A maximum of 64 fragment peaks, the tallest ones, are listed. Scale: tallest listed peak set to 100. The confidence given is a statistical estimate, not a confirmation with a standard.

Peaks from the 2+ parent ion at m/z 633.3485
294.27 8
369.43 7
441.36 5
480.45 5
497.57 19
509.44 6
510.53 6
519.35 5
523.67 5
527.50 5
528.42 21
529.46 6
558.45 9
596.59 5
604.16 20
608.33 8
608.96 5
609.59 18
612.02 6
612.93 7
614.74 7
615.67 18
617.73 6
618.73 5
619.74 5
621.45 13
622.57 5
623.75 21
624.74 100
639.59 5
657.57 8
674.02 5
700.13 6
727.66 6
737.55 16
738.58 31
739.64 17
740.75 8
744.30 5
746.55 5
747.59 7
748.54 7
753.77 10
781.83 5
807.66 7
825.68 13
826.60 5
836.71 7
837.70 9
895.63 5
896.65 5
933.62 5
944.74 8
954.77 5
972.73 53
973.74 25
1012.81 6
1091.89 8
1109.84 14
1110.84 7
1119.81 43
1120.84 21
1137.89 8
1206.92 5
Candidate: RPLIEESFFK
Estimated probability: 99%
PTMs: none
Chemical formula: C60H92N14O16
Calculated monoisotopic mass: 1264.6816 Da
Error: +0.7 ppm
Share of listed intensity explained: 57%
Backbone bonds with an ion: 8 of 9
Observed mass: 1264.682 Da
Order not shown by the fragments: none
Annotation: 294.27 [y2 +FK] | 441.36 [y3 +F] | 528.42 [y4 +S] | 657.57 [y5 +E] | 1012.81 [y8 +LIE] | 1109.84 [y9 +P] | 480.45 [b4] | 609.59 [b5 +E] | 738.58 [b6 +E] | 825.68 [b7 +S] | 972.73 [b8 +F] | 1119.81 [b9 +F] | 639.59 [y5-18] | 807.66 [b7-18] | 954.77 [b8-18] | 944.74 [a8] | 624.74 [precursor-18^2] | 529.46 [y4 iso1] | 739.64 [b6 iso1] | 826.60 [b7 iso1] | 973.74 [b8 iso1] | 1110.84 [y9 iso1] | 1120.84 [b9 iso1]

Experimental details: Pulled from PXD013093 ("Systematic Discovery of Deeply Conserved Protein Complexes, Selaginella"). The sample comes from Selaginella moellendorffii. Co-fractionation mass spectrometry of a native protein extract from the spike moss Selaginella moellendorffii to discover conserved protein complexes. One extract from green tissue was separated by size exclusion chromatography and by a triple-column ion exchange series, and each fraction was analysed by LC-MS/MS. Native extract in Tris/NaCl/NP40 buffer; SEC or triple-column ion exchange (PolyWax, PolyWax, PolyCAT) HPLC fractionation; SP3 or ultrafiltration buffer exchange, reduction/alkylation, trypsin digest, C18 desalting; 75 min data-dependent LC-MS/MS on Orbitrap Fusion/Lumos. Sample details: run type: fraction series; material: green tissue; extract: native protein extract, size exclusion chromatography; fraction: SEC fraction 23. The peptides result from digestion with trypsin. The measurements were made on Orbitrap Fusion Lumos. Expect fragment mass errors of up to 0.5 m/z.